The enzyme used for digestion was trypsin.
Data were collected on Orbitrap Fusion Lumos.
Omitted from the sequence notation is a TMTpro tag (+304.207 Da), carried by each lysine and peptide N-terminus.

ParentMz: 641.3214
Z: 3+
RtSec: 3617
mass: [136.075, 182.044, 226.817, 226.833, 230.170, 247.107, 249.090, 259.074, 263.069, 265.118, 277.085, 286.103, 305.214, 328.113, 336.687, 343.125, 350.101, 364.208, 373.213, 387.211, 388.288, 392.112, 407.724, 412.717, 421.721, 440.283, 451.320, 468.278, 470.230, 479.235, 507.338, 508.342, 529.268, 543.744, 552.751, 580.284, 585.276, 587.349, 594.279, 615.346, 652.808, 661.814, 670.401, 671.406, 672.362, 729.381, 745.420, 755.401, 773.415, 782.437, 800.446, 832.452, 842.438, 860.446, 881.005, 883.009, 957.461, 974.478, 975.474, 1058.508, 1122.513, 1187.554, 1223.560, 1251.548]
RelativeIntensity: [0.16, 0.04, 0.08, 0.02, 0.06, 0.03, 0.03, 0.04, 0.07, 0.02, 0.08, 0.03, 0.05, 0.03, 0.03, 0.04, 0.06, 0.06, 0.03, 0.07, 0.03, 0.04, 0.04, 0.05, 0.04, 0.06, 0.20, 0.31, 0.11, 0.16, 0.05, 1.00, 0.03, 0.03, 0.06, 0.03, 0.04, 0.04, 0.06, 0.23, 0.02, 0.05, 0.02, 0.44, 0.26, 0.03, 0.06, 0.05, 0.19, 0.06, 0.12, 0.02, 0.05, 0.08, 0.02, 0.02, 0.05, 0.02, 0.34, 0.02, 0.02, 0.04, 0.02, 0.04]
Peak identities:
  451.320 y1
  508.342 y2
  671.406 y3
  800.446 y4
  468.278 b1
  615.346 b2
  672.362 b3
  773.415 b4
  860.446 b5
  975.474 b6
  1122.513 b7
  1251.548 b8
  782.437 y4-H2O
  755.401 b4-H2O
  842.438 b5-H2O
  957.461 b6-H2O
  1058.508 b7-CH4SO
  1187.554 b8-CH4SO
  440.283 a1
  587.349 a2
  745.420 a4
  832.452 a5
  1223.560 a8
  249.090 internal M(+15.99)E-CO
  259.074 internal M(+15.99)E-H2O
  263.069 internal DM(+15.99)
  277.085 internal M(+15.99)E
  350.101 internal SDM(+15.99)
  392.112 internal DM(+15.99)E
  136.075 immonium Y
  305.214 tag ion
Possible sequences:
1. YFGTSDM(+15.99)EYGK (99%)
Modified residues: oxidation on M7
Mass error: -0.0 ppm
Matched intensity: 75%
Bond coverage: 10 of 10
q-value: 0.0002
Measured neutral mass: 1920.942 Da